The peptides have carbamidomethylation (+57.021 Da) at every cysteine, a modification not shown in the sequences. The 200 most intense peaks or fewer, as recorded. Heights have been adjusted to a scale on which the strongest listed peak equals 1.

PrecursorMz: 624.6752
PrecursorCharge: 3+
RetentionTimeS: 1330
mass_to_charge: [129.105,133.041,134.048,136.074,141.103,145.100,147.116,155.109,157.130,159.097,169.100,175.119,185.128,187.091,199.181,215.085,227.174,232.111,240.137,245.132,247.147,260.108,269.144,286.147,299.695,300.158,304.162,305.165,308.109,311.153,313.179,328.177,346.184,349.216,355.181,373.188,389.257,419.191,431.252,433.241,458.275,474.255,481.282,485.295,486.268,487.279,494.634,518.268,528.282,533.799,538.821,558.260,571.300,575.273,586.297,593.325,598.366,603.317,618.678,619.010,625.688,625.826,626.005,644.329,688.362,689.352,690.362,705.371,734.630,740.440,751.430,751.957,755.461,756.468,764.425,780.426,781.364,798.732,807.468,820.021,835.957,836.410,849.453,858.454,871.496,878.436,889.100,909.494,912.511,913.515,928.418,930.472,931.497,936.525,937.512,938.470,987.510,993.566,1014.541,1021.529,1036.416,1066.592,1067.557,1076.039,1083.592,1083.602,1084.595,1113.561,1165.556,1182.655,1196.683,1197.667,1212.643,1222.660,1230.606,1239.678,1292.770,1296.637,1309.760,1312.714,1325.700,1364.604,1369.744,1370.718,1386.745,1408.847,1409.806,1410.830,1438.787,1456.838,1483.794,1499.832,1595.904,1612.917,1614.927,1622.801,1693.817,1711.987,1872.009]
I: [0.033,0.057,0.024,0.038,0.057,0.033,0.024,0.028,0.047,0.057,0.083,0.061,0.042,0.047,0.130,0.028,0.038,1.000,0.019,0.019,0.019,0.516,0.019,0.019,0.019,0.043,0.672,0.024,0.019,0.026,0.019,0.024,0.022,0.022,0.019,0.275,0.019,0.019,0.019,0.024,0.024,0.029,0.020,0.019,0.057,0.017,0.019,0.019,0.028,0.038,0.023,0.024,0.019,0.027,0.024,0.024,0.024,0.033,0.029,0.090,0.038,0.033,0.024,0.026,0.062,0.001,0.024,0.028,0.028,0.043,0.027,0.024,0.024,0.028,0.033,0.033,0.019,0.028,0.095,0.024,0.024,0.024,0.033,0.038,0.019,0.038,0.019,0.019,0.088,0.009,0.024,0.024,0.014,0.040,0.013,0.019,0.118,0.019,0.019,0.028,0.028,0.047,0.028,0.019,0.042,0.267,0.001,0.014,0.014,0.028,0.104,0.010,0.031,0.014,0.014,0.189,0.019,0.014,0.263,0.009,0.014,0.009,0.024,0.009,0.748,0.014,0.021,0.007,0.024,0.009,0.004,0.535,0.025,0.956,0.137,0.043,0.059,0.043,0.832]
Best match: CVLIFGVPSRVPKDER, 0.99
Monoisotopic mass: 1871.0087 Da
Mass error: -2.7 ppm
Share of listed intensity explained: 64%
Backbone bonds with an ion: 11 of 15
Protein match: Delta-aminolevulinic acid dehydratase (ALAD, P13716)
Residues: 75-90
Protein's organism: Homo sapiens
Observed mass: 1871.004 Da
Stretches of unproven order: P8-V11, P12-K13
Ions assigned: 133.041: a1, 175.119: y1, 199.181: int. LI-CO, 227.174: int. LI, 232.111: a2, 260.108: b2, 286.147: y2-H2O, 304.162: y2, 305.165: y2 isotope, 355.181: b3-H2O, 373.188: b3, 419.191: y3, 486.268: b4, 618.678: parent-H2O+++, 619.010: parent-NH3+++, 644.329: y5, 690.362: b6, 849.453: b15++, 1083.592: y9, 1084.595: y9 isotope, 1182.655: y10, 1222.660: y11-NH3, 1239.678: y11, 1386.745: y12, 1499.832: y13, 1595.904: y14-NH3, 1612.917: y14, 1711.987: y15, 1872.009: parent

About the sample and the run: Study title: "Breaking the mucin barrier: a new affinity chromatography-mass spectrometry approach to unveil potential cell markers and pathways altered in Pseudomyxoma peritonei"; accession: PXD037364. The study covers Homo sapiens and Trypanosoma cruzi cruzi. The peptides result from digestion with trypsin. The peptides were measured on TripleTOF 6600.